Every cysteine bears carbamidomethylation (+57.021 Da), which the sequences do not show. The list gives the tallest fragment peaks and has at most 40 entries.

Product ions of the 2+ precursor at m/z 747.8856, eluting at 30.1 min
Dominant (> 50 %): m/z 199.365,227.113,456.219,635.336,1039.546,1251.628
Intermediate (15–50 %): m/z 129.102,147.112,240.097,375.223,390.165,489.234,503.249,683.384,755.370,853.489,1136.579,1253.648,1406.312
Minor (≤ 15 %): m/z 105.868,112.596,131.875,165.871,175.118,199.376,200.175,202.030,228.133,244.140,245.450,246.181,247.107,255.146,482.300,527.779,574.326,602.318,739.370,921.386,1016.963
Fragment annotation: {"175.118": "y_1 +R", "683.384": "y_6", "853.489": "y_8 +LG", "1039.546": "y_10 +GE", "1251.628": "y_12 +PD", "244.140": "b_2 +SR", "456.219": "b_4 +PD", "755.370": "b_7 +GEL", "1136.579": "b_11", "255.146": "y_2-NH3", "227.113": "b_2-NH3", "739.370": "precursor-NH3^2+", "228.133": "int(VQ)"}
Sequence: SRPDGELGPVQSPR
ID confidence: 99%
Precursor mass error: -1.3 ppm | Bond coverage: 7 of 13 | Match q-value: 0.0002 | Residues the ladder does not order: S1-R2, P3-D4, G5-E6, P9-Q11, S12-P13

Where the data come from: Organism of origin: Schistosoma mansoni. Sample details: material: esophageal fragment of adult worm; time: adult, 45 days after mouse infection. Digest: trypsin. Data acquired on Q Exactive HF.